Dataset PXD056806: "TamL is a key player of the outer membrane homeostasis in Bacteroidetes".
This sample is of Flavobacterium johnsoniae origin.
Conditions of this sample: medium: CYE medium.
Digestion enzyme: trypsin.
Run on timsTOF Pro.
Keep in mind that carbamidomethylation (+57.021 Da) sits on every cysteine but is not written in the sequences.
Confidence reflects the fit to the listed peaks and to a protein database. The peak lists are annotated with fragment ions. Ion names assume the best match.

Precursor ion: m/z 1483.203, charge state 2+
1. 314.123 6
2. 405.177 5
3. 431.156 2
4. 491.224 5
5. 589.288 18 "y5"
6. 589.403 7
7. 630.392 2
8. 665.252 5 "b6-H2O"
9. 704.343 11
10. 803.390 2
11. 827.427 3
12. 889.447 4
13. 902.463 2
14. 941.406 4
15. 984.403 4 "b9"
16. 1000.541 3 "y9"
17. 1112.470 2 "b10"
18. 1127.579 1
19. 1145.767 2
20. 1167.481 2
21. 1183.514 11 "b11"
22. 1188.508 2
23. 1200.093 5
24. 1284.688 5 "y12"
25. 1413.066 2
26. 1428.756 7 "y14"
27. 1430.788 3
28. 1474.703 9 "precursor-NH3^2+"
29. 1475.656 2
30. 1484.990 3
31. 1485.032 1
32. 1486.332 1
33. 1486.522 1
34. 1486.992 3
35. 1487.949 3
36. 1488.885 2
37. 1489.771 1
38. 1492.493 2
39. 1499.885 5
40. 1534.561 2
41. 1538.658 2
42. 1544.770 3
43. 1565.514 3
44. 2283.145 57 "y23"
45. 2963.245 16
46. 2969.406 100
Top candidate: GFYAEDPGFQAPAADGSGVQVVVNPTSER [90%]
PTMs: none | Molecular formula: C130H193N35O45 | Monoisotopic mass: 2964.3890 Da | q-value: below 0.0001 | Species: Flavobacterium johnsoniae